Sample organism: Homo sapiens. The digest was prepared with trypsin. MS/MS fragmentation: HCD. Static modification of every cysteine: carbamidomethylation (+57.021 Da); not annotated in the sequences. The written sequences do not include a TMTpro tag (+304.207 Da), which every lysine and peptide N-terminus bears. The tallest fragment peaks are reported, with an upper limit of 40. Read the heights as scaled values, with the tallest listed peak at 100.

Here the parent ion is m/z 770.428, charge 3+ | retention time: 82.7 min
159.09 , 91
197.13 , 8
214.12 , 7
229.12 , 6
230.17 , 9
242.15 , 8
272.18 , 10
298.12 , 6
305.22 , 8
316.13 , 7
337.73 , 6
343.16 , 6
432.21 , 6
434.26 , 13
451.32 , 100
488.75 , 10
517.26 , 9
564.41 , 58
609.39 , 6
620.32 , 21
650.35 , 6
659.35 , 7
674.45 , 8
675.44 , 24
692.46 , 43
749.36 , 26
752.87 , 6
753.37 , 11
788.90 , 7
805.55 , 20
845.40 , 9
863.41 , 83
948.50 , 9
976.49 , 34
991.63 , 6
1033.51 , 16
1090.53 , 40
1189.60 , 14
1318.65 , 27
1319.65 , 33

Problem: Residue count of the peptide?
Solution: 15 residues.

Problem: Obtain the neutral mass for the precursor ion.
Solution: The neutral mass is 2308.262 Da, from (m/z − 1.00728) × 3.

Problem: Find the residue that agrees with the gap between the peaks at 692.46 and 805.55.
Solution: The gap amounts to 113.09; the matching residue is leucine or isoleucine (L/I) at residue mass 113.08.

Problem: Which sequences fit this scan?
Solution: {"EGEENIGGVEWLQIK": 0.99}

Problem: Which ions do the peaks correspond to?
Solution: 159.09: imm. W, 214.12: GGV internal, 229.12: VE internal, 242.15: LQ internal, 298.12: EW-H2O internal, 305.22: tag ion, 316.13: EW internal, 343.16: GGVE internal, 434.26: b1+, 451.32: y1+, 564.41: y2+, 620.32: b3+, 674.45: y3-H2O+, 675.44: y3-NH3+, 692.46: y3+, 749.36: b4+, 805.55: y4+, 845.40: b5-H2O+, 863.41: b5+, 948.50: a6+, 976.49: b6+, 991.63: y5+, 1033.51: b7+, 1090.53: b8+, 1189.60: b9+, 1318.65: b10+, 1319.65: b10+ M+1